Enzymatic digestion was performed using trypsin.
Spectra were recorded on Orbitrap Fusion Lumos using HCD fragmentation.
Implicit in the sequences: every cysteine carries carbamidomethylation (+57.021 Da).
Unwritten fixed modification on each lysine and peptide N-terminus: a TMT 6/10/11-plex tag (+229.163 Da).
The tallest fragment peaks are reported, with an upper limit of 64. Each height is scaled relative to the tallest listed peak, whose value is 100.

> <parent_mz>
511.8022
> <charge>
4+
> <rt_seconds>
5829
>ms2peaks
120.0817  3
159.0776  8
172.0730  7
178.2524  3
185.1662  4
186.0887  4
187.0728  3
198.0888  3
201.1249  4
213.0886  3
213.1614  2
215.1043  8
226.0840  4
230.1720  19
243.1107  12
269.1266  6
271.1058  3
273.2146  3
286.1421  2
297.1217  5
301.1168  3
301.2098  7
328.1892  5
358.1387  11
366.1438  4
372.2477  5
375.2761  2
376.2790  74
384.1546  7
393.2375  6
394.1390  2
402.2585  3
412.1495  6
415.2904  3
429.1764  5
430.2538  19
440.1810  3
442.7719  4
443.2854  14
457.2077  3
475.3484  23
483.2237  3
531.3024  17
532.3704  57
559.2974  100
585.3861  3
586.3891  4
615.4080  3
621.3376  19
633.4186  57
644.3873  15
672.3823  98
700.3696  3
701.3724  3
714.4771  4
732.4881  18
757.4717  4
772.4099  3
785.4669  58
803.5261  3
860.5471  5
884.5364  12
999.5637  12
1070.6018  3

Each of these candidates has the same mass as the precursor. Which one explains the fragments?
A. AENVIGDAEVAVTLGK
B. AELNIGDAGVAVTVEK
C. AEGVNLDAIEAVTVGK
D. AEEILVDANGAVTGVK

Answer: D

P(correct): 0.99
Peak annotations:
- 159.0776: internal TG
- 172.0730: internal NG
- 185.1662: internal LV-CO
- 186.0887: internal AN
- 187.0728: internal DA
- 201.1249: internal VT
- 213.1614: internal LV
- 215.1043: internal VD
- 230.1720: cleaved tag
- 243.1107: internal ANG
- 273.2146: a1
- 286.1421: internal VDA
- 301.1168: internal DAN
- 301.2098: b1
- 328.1892: internal LVD
- 358.1387: internal DANG
- 376.2790: y1
- 430.2538: b2
- 475.3484: y2
- 531.3024: a3
- 532.3704: y3
- 559.2974: b3
- 615.4080: y4-H2O
- 633.4186: y4
- 644.3873: a4
- 672.3823: b4
- 714.4771: y5-H2O
- 732.4881: y5
- 757.4717: a5
- 785.4669: b5
- 803.5261: y6
- 860.5471: y7
- 884.5364: b6
- 999.5637: b7
- 1070.6018: b8